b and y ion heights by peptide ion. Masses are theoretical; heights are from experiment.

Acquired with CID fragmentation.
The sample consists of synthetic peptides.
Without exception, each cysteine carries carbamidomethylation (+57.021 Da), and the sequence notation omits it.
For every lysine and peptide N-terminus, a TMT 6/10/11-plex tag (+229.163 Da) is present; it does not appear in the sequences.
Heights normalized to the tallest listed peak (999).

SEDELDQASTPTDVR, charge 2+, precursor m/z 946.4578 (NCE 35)
274.187   260 = y2
317.202   30 = b1
389.214   10 = y3
446.245   90 = b2
561.272   529 = b3
587.315   150 = y5
688.362   60 = y6
690.314   190 = b4
775.394   130 = y7
803.398   120 = b5
846.432   100 = y8
918.425   999 = b6
974.490   539 = y9
1046.484   130 = b7
1089.517   110 = y10
1117.521   160 = b8
1202.601   100 = y11
1204.553   120 = b9
1305.601   160 = b10
1331.644   290 = y12
1402.654   10 = b11
1446.671   70 = y13
1503.701   10 = b12
1575.713   40 = y14
1618.728   749 = b13
1717.797   60 = b14

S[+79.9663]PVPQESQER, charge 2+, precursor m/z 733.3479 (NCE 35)
304.162   20 = y2
397.169   460 = b1
432.220   10 = y3
437.207   40 = y7++
519.252   180 = y4
535.267   10 = y9++
593.290   400 = b3
648.295   50 = y5
690.343   20 = b4
776.353   10 = y6
818.401   30 = b5
873.406   639 = y7
947.444   100 = b6
1069.527   999 = y9
1291.577   40 = b9

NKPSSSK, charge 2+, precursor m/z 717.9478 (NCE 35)
344.213   100 = b1
376.276   190 = y1
443.282   10 = b4++
463.308   100 = y2
486.798   20 = b5++
530.314   40 = b6++
546.345   250 = y6++
550.340   100 = y3
637.372   80 = y4
701.471   849 = b2
734.425   999 = y5
798.524   20 = b3
885.556   50 = b4
972.588   50 = b5
1059.620   80 = b6
1091.682   150 = y6

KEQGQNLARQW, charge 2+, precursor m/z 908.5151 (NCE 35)
333.156   10 = y2
486.754   20 = y8++
489.257   70 = y3
515.308   20 = b5++
560.294   80 = y4
572.330   270 = b6++
587.428   310 = b1
615.305   100 = y10++
628.872   260 = b7++
664.390   230 = b8++
673.378   110 = y5
716.471   410 = b2
742.441   999 = b9++
787.421   120 = y6
806.470   819 = b10++
844.529   250 = b3
901.551   40 = b4
915.480   30 = y7
972.501   180 = y8
1029.609   120 = b5
1100.560   460 = y9
1143.652   170 = b6
1229.602   340 = y10
1256.736   160 = b7
1327.773   160 = b8
1483.875   20 = b9

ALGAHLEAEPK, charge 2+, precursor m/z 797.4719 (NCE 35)
301.207   80 = b1
340.208   10 = b5++
376.276   120 = y1
414.291   80 = b2
471.313   130 = b3
473.328   999 = y2
496.790   10 = b8++
526.801   20 = y7++
542.350   220 = b4
561.311   10 = b9++
602.371   90 = y3
647.372   60 = y10++
673.408   270 = y4
679.409   370 = b5
802.451   30 = y5
915.535   210 = y6
921.536   320 = b7
992.573   160 = b8
1052.594   220 = y7
1121.615   769 = b9
1123.631   60 = y8
1180.652   130 = y9
1218.668   20 = b10
1293.736   70 = y10

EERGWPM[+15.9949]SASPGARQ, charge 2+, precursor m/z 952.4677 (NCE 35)
708.844   10 = y13++
773.390   40 = y8
879.433   30 = b14++
920.425   999 = y9

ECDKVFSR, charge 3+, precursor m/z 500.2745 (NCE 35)
175.119   60 = y1
262.151   10 = y2
359.213   60 = b1
409.219   30 = y3
433.276   999 = y5++
490.790   110 = y6++
508.288   20 = y4
519.243   20 = b2
545.802   480 = b5++
570.805   190 = y7++
619.336   460 = b6++
634.270   549 = b3
662.852   410 = b7++
865.546   10 = y5

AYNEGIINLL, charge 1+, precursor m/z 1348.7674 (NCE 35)
464.271   60 = b2
578.314   140 = b3
707.356   320 = b4
764.378   519 = b5
877.462   909 = b6
990.546   789 = b7
1048.567   20 = y9
1104.589   849 = b8
1217.673   999 = b9

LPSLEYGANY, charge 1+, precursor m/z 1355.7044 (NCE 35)
440.307   10 = b2
527.339   110 = b3
587.246   70 = y5
640.423   220 = b4
716.289   30 = y6
769.466   929 = b5
829.373   20 = y7
932.529   679 = b6
989.551   539 = b7
1013.457   999 = y9
1060.588   869 = b8
1174.631   969 = b9

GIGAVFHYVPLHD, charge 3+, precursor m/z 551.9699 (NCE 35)
271.104   130 = y2
384.188   10 = y3
400.276   10 = b2
440.719   150 = y7++
456.269   480 = b7++
457.297   100 = b3
481.241   220 = y4
514.253   260 = y8++
528.334   130 = b4
537.800   569 = b8++
580.309   150 = y5
587.335   909 = b9++
599.306   20 = y10++
627.403   210 = b5
635.861   120 = b10++
684.359   40 = y12++
692.403   999 = b11++
743.372   190 = y6
774.471   330 = b6
880.431   60 = y7
911.530   20 = b7

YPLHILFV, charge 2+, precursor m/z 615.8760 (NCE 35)
265.155   30 = y2
370.718   400 = b4++
378.239   20 = y3
393.234   20 = b1
427.260   729 = b5++
483.802   999 = b6++
491.323   20 = y4
557.337   859 = b7++
603.370   70 = b3
740.429   90 = b4
741.466   30 = y6
838.519   10 = y7
853.513   90 = b5
966.597   30 = b6

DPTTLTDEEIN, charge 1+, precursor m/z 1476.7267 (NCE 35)
543.298   40 = b3
644.345   100 = b4
757.429   220 = b5
858.477   150 = b6
973.504   999 = b7
1102.547   340 = b8
1132.537   110 = y10
1231.589   839 = b9
1344.673   609 = b10

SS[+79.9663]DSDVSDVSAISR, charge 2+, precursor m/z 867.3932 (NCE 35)
262.151   40 = y2
317.202   80 = b1
374.203   20 = y7++
375.235   80 = y3
417.719   60 = y8++
446.272   130 = y4
467.254   70 = y9++
484.201   90 = b2
524.767   40 = y10++
533.304   190 = y5
568.283   80 = y11++
599.228   330 = b3
625.797   60 = y12++
632.373   869 = y6
686.260   120 = b4
709.296   180 = y13++
747.400   210 = y7
801.286   929 = b5
834.432   999 = y8
900.355   230 = b6
933.500   899 = y9
987.387   140 = b7
1048.527   150 = y10
1102.414   410 = b8
1135.559   689 = y11
1201.482   140 = b9
1250.586   340 = y12
1288.514   40 = b10
1359.551   170 = b11
1417.584   50 = y13
1472.635   90 = b12
1559.668   130 = b13